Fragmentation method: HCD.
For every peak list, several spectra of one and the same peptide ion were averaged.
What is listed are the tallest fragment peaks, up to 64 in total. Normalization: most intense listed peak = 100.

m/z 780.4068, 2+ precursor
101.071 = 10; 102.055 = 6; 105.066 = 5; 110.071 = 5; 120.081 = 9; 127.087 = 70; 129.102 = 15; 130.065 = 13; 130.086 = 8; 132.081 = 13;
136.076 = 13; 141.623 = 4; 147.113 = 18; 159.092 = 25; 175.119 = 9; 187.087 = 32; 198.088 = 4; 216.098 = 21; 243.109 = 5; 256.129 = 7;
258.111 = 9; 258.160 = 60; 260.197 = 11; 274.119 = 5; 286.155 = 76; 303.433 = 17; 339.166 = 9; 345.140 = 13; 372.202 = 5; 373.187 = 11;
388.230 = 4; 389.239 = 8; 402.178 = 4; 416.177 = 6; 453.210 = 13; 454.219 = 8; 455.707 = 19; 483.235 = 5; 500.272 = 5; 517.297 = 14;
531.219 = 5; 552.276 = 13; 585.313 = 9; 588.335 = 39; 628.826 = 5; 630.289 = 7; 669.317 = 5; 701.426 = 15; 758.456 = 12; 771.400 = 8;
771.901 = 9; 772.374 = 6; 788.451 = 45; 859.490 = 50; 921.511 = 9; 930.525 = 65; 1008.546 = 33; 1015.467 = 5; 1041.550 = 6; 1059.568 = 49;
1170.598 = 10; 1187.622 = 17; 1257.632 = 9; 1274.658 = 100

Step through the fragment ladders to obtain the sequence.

From precursor m/z 780.4068 and charge 2+, the neutral mass comes to 1558.799 Da.

y ions: C-terminus first, starting mass water plus a proton (19.018):
y1 147.113: +128.095 = K
y2 260.197: +113.084 = L/I
y3 389.239: +129.042 = E
y4 517.297: +128.058 = Q
y5 588.335: +71.038 = A
y6 701.426: +113.091 = L/I
y7 788.451: +87.025 = S
y8 859.490: +71.039 = A
y9 930.525: +71.035 = A
y10 1059.568: +129.043 = E
y11 1187.622: +128.054 = Q
y12 1274.658: +87.036 = S
From: last y ion; to: whole peptide (MH+); difference: 285.15 = a mass that would fit E + R, or V + W

With a proton (1.007) as the starting point, the b ladder from the N-terminus reads:
b2 286.155: +285.148 = a mass that would fit E + R, or V + W
b3 373.187: +87.032 = S
b5 630.289: +257.102 = a mass that would fit A + W, or E + Q

Together the steps give {285.148}SQEAASLAQELK, with each open stretch written as its mass. Each L may be isoleucine.

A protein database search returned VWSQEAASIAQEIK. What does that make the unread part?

- VW: calculated 285.148, observed 285.148
Whole peptide: calculated 1558.799 Da, measured 1558.799.

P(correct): 99%
Ion assignments:
1274.658  y12
286.155  b2
930.525  y9
258.160  a2
859.490  y8
1059.568  y10
788.451  y7
588.335  y5
159.092  Imm-W
216.098  internal-SQ
147.113  y1
1187.622  y11
701.426  y6
129.102  y1-H2O
517.297  y4
345.140  internal-SQE
260.197  y2
373.187  b3
101.071  Imm-Q
1170.598  y11-NH3
771.901  p-NH3^2
1257.632  y12-NH3
585.313  y11-H2O^2
258.111  internal-QE
771.400  p-H2O^2
389.239  y3
130.086  y1-NH3
630.289  b5
416.177  internal-SQEA
1041.550  y10-H2O
102.055  Imm-E
483.235  b4-H2O
531.219  internal-WSQE
274.119  internal-WS
500.272  y4-NH3
628.826  y12-H2O^2
402.178  internal-WSQ
198.088  internal-SQ-H2O